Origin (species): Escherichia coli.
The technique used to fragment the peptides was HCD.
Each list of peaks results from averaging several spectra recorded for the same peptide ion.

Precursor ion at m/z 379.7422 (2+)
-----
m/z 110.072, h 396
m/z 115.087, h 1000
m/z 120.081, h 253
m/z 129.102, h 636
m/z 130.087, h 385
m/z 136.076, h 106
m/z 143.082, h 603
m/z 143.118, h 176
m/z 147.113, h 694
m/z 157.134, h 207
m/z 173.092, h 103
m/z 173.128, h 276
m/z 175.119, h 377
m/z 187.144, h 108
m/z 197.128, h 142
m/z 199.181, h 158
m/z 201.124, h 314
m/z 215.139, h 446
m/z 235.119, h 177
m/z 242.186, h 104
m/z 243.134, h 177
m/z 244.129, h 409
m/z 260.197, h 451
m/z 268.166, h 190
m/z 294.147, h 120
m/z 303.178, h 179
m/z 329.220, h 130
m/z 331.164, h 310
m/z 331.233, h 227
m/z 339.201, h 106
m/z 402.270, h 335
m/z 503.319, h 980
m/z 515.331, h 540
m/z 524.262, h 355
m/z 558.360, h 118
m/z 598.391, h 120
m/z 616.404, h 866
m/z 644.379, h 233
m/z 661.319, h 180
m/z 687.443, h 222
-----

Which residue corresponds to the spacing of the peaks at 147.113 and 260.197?
The spacing of 113.084 matches leucine or isoleucine (L/I), whose residue mass is 113.084.

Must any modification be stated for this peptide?
No, nothing to report.

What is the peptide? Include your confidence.
AALTAALK [high]

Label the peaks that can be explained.
ion	m/z
a2	115.09
y1-H2O	129.10
y1-NH3	130.09
b2	143.08
y1	147.11
internal TA	173.09
internal LT-CO	187.14
internal LT-H2O	197.13
internal LT	215.14
y2-H2O	242.19
internal TAA	244.13
y2	260.20
y3	331.23
b4-H2O	339.20
y4	402.27
y5	503.32
y6-H2O	598.39
y6	616.40
y7	687.44

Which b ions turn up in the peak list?
b2.

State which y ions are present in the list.
y1, y2, y3, y4, y5, y6 and y7.

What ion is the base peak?
m/z 115.087 corresponds to a2, i.e. the first 2 residues (AA), charge 1+, minus CO.